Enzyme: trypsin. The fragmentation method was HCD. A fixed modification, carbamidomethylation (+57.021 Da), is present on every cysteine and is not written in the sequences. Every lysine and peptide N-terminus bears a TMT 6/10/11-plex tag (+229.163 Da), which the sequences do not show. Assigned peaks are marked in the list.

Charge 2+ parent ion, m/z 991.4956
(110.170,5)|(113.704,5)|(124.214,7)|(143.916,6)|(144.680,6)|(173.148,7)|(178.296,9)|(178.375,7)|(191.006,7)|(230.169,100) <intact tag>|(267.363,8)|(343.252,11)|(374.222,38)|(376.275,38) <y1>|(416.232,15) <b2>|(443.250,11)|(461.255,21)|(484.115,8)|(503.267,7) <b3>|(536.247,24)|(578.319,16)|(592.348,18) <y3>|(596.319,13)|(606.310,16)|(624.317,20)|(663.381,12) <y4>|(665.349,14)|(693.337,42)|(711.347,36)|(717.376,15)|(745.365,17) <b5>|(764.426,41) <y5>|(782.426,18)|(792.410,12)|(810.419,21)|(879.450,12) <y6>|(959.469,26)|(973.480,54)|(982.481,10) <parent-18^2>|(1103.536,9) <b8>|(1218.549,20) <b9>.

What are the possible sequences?
1. GESNQMNLDTASEK: 99%